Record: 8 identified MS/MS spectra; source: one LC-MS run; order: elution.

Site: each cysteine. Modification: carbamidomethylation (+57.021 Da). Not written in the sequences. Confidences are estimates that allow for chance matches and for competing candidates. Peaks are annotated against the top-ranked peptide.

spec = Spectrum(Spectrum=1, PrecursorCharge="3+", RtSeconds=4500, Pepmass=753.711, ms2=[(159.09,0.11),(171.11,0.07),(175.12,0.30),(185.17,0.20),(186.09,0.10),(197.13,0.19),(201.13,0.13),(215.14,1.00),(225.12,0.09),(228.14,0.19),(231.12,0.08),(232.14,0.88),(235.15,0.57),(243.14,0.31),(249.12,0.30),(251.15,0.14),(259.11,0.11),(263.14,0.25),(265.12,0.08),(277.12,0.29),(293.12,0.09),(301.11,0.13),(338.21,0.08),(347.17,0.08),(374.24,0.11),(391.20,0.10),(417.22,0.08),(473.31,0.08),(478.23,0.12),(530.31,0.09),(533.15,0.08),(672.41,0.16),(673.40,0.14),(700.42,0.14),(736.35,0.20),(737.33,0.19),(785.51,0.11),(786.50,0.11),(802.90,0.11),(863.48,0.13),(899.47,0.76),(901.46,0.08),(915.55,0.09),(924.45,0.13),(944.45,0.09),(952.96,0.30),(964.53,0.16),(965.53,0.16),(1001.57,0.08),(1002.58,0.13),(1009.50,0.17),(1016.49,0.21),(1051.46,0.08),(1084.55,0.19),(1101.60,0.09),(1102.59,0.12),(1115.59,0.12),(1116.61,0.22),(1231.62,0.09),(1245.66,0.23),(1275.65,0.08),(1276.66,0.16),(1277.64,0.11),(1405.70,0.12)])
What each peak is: 175.12: y1 | 215.14: a2 | 225.12: b2-18 | 228.14: int(LGG) | 243.14: b2 | 338.21: b3-18 | 417.22: y3 | 530.31: y4 | 700.42: y6 | 863.48: y7 | 964.53: y8 | 965.53: y8 isotope | 1084.55: y9-17 | 1101.60: y9 | 1275.65: y11
Candidate: EILGGGEAQESSHTYGLLNQR (good)

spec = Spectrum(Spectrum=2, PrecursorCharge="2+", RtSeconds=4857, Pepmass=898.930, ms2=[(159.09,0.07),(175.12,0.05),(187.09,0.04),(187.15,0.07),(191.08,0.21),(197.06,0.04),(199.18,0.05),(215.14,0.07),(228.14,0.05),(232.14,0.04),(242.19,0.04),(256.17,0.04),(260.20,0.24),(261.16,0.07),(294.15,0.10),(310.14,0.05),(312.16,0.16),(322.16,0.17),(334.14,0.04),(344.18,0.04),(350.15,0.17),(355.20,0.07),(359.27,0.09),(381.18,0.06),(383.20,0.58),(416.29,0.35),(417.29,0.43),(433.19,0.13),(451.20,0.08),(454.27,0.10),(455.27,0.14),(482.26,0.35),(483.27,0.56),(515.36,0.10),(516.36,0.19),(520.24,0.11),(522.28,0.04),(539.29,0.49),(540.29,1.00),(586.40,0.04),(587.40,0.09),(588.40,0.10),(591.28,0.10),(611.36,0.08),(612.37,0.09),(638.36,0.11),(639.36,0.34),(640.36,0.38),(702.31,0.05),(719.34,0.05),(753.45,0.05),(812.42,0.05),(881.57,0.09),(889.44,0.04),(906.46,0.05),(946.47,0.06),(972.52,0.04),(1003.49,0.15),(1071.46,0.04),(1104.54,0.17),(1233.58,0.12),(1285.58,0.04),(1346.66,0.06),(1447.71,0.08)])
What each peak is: 159.09: immonium W | 261.16: y2 | 322.16: a2 | 350.15: b2 | 433.19: b3-18 | 451.20: b3 | 520.24: y5 | 591.28: y6 | 702.31: y7-17 | 719.34: y7 | 889.44: y9 | 946.47: y10 | 1003.49: y11 | 1104.54: y12 | 1233.58: y13 | 1346.66: y14 | 1447.71: y15
Candidate: YWTLETGGGIQASGDNK (firm)

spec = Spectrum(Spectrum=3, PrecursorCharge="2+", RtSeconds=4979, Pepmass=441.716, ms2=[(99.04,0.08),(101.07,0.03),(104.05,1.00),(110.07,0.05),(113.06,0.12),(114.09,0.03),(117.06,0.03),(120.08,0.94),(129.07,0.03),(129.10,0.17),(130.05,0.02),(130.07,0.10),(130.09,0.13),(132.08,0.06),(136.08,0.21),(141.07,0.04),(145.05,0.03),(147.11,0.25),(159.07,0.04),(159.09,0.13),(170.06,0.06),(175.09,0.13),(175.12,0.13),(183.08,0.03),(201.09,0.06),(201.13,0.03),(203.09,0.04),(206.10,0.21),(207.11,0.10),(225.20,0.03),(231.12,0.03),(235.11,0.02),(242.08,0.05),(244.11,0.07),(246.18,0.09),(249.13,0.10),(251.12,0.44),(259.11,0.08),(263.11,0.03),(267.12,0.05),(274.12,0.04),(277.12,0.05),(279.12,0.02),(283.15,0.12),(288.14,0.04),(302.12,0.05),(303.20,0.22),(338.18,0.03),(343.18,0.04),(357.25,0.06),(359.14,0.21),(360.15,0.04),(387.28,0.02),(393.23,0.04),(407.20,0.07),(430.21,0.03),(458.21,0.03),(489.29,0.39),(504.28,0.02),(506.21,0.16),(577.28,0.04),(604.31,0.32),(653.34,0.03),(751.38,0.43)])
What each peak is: 104.05: immonium M | 120.08: immonium F | 129.10: y1-18 | 130.09: y1-17 | 147.11: y1 | 159.09: immonium W | 235.11: int(FD-28) | 244.11: int(WG) | 246.18: y2 | 251.12: a2 | 263.11: int(FD) | 274.12: int(DW-28) | 279.12: b2 | 302.12: int(DW) | 303.20: y3 | 343.18: int(WGV) | 359.14: int(DWG) | 458.21: int(DWGV) | 489.29: y4 | 506.21: int(FDWG) | 604.31: y5 | 751.38: y6
Candidate: MFDWGVK (firm)

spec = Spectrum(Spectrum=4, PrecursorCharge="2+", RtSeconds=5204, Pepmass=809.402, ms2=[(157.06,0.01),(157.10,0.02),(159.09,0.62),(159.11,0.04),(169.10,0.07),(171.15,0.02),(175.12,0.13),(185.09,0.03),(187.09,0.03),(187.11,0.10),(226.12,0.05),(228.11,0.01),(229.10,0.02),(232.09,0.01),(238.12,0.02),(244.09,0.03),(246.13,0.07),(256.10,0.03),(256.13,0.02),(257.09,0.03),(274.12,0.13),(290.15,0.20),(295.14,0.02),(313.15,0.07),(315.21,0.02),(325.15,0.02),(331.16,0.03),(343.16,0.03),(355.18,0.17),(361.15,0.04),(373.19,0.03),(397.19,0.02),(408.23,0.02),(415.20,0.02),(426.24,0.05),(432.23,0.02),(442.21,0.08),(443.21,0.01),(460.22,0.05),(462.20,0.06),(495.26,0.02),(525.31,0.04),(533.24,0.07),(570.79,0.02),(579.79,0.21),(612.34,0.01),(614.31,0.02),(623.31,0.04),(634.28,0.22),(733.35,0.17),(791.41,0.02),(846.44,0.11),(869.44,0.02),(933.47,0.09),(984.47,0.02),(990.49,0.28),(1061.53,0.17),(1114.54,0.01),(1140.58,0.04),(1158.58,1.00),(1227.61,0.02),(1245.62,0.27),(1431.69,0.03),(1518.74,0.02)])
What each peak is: 157.10: int(SP-28) | 159.09: immonium W | 159.11: a2 | 169.10: b2-18 | 175.12: y1 | 185.09: int(SP) | 187.11: b2 | 226.12: int(PAG) | 238.12: int(SPA-18) | 244.09: int(AGD) | 246.13: int(SW-28) | 256.13: int(SPA) | 274.12: int(SW) | 290.15: y2 | 313.15: int(SPAG) | 355.18: b3-18 | 361.15: int(SWS) | 373.19: b3 | 426.24: int(PAGSL) | 432.23: a4 | 442.21: b4-18 | 460.22: b4 | 462.20: y4 | 525.31: int(PAGSLV) | 533.24: y5 | 570.79: y12-18^2+ | 579.79: y12^2+ | 614.31: y13-18^2+ | 623.31: y13^2+ | 634.28: y6 | 733.35: y7 | 846.44: y8 | 933.47: y9 | 990.49: y10 | 1061.53: y11 | 1140.58: y12-18 | 1158.58: y12 | 1227.61: y13-18 | 1245.62: y13 | 1431.69: y14 | 1518.74: y15
Candidate: VSWSPAGSLVTAGDDR (firm)

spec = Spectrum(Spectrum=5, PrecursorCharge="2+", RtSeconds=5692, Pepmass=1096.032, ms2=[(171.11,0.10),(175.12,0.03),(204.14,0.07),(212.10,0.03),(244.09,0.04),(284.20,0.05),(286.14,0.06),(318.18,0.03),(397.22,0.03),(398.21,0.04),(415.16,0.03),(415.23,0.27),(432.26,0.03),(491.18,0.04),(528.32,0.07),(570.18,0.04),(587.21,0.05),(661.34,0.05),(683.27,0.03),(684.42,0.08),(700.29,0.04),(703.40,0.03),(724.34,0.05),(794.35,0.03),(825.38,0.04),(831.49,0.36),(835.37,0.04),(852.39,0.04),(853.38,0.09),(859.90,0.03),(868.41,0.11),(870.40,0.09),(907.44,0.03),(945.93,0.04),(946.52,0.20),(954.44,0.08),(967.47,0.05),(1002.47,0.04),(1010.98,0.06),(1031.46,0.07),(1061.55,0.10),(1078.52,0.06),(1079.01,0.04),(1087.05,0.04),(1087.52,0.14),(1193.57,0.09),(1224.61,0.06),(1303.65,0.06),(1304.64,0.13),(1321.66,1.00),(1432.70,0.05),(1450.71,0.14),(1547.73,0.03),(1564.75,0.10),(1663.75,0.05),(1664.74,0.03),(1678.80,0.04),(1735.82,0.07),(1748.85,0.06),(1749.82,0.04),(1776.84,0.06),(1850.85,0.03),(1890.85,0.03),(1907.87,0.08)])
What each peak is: 171.11: b2 | 204.14: y2 | 212.10: int(PN) | 244.09: int(NE) | 284.20: b3 | 286.14: int(LGD) | 318.18: y3 | 397.22: y4-18 | 398.21: y4-17 | 415.16: int(GNNE) | 415.23: y4 | 491.18: int(PYDD) | 528.32: y5 | 661.34: y11^2+ | 684.42: y6 | 724.34: b8-17 | 794.35: int(PYDDFR) | 831.49: y7 | 852.39: b9-18 | 853.38: b9-17 | 859.90: y15-17^2+ | 868.41: y15^2+ | 870.40: b9 | 945.93: y17-17^2+ | 946.52: y8 | 954.44: y17^2+ | 1002.47: y18-17^2+ | 1010.98: y18^2+ | 1061.55: y9 | 1087.52: parent-17^2+ | 1224.61: y10 | 1303.65: y11-18 | 1304.64: y11-17 | 1321.66: y11 | 1432.70: y12-18 | 1450.71: y12 | 1547.73: y13-17 | 1564.75: y13 | 1663.75: b15 | 1678.80: y14 | 1735.82: y15 | 1748.85: a16 | 1776.84: b16 | 1850.85: y16 | 1890.85: y17-17 | 1907.87: y17
Candidate: GLLGDGNNEPYDDFRLPNGK (firm)

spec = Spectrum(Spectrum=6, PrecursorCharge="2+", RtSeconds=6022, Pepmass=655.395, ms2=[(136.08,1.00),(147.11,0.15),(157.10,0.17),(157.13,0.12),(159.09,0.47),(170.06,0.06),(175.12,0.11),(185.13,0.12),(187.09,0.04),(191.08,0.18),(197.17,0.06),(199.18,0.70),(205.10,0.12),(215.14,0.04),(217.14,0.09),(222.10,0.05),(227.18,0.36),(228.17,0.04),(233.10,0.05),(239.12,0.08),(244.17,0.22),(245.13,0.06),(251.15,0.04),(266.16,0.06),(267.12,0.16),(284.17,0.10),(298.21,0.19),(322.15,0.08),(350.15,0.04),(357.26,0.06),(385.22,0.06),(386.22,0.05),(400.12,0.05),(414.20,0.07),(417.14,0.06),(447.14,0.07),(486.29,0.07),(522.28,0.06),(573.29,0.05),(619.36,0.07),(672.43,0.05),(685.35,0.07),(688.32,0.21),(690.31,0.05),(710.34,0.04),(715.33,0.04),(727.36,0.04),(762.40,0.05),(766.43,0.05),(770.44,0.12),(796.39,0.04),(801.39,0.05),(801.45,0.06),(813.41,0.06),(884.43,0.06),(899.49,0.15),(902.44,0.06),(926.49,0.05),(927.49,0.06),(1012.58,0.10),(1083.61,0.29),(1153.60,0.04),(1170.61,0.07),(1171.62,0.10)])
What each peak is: 147.11: y1 | 199.18: a2 | 227.18: b2 | 244.17: y2 | 298.21: b3 | 414.20: int(LENG) | 486.29: y4 | 770.44: y7 | 899.49: y8 | 1012.58: y9 | 1083.61: y10
Candidate: LIALENGIELPK (firm)

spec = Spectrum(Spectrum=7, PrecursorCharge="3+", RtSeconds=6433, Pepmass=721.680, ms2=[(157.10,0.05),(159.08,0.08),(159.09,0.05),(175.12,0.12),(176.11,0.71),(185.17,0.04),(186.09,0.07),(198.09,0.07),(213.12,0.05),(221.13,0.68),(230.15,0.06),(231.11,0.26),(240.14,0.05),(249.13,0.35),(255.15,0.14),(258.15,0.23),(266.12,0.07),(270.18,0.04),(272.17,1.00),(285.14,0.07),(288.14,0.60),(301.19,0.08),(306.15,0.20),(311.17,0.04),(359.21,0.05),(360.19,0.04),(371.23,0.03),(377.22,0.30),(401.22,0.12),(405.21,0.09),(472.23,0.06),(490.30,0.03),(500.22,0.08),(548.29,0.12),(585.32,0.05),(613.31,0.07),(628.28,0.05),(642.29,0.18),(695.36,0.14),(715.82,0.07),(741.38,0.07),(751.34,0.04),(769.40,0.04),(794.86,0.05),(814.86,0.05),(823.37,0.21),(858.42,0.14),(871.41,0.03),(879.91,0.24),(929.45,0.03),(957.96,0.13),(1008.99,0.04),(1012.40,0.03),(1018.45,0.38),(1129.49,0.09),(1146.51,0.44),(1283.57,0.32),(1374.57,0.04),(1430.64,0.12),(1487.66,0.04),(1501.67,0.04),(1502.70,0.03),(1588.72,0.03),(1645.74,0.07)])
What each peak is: 157.10: int(GV) | 159.08: int(TG) | 175.12: y1 | 221.13: a2 | 231.11: b2-18 | 240.14: int(TGV-18) | 249.13: b2 | 255.15: y2-17 | 258.15: int(TGV) | 270.18: int(GVL) | 272.17: y2 | 285.14: int(FH) | 288.14: b3-18 | 306.15: b3 | 371.23: int(TGVL) | 377.22: a4 | 401.22: y3 | 405.21: b4 | 548.29: y4 | 642.29: y9^2+ | 695.36: y5 | 715.82: y10^2+ | 751.34: y11^2+ | 794.86: y12^2+ | 814.86: y13-17^2+ | 823.37: y13^2+ | 858.42: y6 | 879.91: y14^2+ | 929.45: y15^2+ | 957.96: y16^2+ | 1018.45: y7 | 1129.49: y8-17 | 1146.51: y8 | 1283.57: y9 | 1430.64: y10 | 1501.67: y11 | 1588.72: y12 | 1645.74: y13
Candidate: FTGVLGSAFHQCYFFEPR (firm)

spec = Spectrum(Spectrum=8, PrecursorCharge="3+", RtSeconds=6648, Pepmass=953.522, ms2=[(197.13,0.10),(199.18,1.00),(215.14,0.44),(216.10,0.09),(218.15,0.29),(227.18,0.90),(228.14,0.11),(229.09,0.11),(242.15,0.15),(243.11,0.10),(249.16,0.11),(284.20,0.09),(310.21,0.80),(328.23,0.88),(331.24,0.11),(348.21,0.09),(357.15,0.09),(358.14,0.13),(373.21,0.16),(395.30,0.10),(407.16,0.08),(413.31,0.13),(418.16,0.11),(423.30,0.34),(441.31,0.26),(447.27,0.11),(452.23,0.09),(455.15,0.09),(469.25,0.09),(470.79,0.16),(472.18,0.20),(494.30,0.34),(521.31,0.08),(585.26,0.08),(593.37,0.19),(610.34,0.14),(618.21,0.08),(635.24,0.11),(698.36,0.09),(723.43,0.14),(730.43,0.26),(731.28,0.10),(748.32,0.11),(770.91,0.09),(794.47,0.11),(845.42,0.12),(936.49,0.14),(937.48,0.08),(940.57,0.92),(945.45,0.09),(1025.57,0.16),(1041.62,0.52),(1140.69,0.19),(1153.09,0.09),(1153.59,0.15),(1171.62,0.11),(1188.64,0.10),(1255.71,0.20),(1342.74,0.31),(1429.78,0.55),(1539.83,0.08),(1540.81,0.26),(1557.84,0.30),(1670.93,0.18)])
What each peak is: 197.13: int(LT-18) | 199.18: a2 | 215.14: int(LT) | 216.10: int(QS) | 218.15: y2 | 227.18: b2 | 228.14: int(LN) | 229.09: int(NN) | 242.15: int(IQ) | 243.11: int(NQ) | 310.21: b3-18 | 328.23: b3 | 331.24: y3 | 348.21: int(PLH) | 357.15: int(NNQ) | 358.14: int(NQD) | 407.16: int(QDY) | 413.31: a4 | 418.16: int(QSSD) | 423.30: b4-18 | 441.31: b4 | 447.27: int(PLHV) | 470.79: y8^2+ | 472.18: int(NNQD) | 494.30: y4 | 521.31: y9^2+ | 593.37: y5 | 610.34: int(PLHVY) | 723.43: int(PLHVYI) | 730.43: y6 | 770.91: y14-17^2+ | 940.57: y8 | 1025.57: b9 | 1041.62: y9 | 1140.69: y10 | 1153.09: y20^2+ | 1153.59: y20^2+ isotope | 1171.62: b10-17 | 1188.64: b10 | 1255.71: y11 | 1342.74: y12 | 1429.78: b12 | 1539.83: y14-18 | 1540.81: y14-17 | 1557.84: y14 | 1670.93: y15
Candidate: LLTLLNNQDYIQSSDVTPLHVYIAK (firm)

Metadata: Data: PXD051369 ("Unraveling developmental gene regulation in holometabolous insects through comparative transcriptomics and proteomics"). Biological source: Bombyx mori. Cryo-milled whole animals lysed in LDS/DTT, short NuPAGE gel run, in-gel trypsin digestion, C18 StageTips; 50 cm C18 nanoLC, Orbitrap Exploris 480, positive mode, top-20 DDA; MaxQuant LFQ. Sample conditions: material: whole animal; time: egg, freshly laid (white); stage: egg. The protease used was trypsin. Acquisition details: instrument Orbitrap Exploris 480, fragmentation HCD.